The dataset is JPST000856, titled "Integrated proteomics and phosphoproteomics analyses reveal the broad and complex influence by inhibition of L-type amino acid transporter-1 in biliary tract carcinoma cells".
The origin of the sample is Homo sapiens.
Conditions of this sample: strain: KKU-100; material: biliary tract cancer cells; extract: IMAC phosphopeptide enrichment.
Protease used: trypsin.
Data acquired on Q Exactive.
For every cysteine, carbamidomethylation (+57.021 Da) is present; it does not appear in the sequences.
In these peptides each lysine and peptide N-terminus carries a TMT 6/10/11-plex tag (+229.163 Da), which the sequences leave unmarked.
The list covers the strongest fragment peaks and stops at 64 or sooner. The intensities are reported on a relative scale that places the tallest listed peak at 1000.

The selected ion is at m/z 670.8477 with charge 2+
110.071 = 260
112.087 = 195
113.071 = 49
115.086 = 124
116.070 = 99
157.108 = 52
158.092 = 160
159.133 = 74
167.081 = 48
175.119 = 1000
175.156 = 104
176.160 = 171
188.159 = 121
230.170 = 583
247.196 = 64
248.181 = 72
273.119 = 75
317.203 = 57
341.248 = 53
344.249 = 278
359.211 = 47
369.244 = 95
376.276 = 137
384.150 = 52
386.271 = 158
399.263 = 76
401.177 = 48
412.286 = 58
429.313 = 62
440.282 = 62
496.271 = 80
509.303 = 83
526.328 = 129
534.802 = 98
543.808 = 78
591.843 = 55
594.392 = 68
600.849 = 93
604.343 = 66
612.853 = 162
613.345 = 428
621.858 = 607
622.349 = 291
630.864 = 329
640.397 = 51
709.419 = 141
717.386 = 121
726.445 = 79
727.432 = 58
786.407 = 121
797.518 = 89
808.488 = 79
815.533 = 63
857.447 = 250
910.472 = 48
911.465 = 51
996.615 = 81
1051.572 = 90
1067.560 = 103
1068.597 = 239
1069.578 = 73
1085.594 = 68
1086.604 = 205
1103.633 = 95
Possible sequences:
#1 RAS[Phospho]LSVQDR: 80%
#2 RASLS[Phospho]VQDR: 20%
Localization is not certain.
Source protein: Protein mono-ADP-ribosyltransferase PARP10 (PARP10, Q53GL7) | Protein positions: 923-931 | Organism: Homo sapiens | Precursor neutral mass: 1339.681 Da
Ion assignments under the best match: [(175.119, "y1"), (717.386, "y6"), (386.271, "b1"), (157.108, "y1-18"), (158.092, "y1-17"), (273.119, "y2-17"), (401.177, "y3-17"), (786.407, "y7-98"), (857.447, "y8-98"), (440.282, "b2-17"), (526.328, "b3-98"), (726.445, "b5-98"), (1068.597, "b8-98"), (534.802, "b8-98^2"), (429.313, "a2"), (621.858, "p-98^2"), (112.087, "imm. R-17"), (230.170, "whole tag")]